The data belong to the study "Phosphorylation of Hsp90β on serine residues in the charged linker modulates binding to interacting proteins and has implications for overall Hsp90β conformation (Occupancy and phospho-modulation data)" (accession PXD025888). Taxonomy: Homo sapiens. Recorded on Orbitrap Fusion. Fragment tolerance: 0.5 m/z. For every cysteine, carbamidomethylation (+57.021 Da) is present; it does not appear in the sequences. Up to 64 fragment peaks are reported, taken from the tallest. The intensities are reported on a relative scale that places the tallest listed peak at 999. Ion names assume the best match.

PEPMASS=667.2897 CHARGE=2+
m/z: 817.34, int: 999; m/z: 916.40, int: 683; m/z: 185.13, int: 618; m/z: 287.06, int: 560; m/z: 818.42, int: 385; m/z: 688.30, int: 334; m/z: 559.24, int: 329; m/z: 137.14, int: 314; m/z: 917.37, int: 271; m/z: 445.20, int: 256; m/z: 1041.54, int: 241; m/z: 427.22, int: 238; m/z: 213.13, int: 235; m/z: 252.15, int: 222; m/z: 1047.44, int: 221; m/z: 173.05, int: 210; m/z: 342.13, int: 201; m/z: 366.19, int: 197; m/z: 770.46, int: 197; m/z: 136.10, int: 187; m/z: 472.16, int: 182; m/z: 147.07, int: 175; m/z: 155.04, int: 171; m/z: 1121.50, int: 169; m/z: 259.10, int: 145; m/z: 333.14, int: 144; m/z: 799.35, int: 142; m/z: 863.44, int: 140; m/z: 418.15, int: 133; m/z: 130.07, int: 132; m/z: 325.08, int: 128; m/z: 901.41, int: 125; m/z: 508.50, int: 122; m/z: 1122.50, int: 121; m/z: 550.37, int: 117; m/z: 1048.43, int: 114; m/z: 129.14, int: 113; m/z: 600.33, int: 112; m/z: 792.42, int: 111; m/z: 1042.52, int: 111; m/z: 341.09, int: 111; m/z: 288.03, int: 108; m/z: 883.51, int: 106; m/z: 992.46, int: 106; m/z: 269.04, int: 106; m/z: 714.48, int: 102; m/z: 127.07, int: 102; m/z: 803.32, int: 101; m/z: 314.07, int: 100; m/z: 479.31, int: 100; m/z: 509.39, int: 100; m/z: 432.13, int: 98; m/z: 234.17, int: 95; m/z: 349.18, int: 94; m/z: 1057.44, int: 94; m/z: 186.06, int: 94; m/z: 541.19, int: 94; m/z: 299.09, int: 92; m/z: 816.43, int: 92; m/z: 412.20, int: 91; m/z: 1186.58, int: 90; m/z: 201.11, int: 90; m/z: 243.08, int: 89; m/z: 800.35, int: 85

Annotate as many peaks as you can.
Y immonium at 136.10; b(2)-H2O+ at 155.04; b(2)+ at 173.05; y(1)+ at 185.13; a(3)+ at 259.10; b(3)-H2O+ at 269.04; b(3)+ at 287.06; b(4)+ at 418.15; y(3)-H2O+ at 427.22; y(3)+ at 445.20; y(4)-H2O+ at 541.19; y(4)+ at 559.24; y(5)+ at 688.30; y(6)-H2O+ at 799.35; y(6)+ at 817.34; y(6)+ M+1 at 818.42; y(7)+ at 916.40; y(7)+ M+1 at 917.37; y(8)+ at 1047.44; y(8)+ M+1 at 1048.43

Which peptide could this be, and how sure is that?
DGNMVEENPYR(+10) 99%

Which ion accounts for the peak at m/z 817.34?
The peak at m/z 817.34 belongs to y(6)+, i.e. the last 6 residues (EENPYR), charge 1+.

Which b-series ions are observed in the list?
b2, b3 and b4.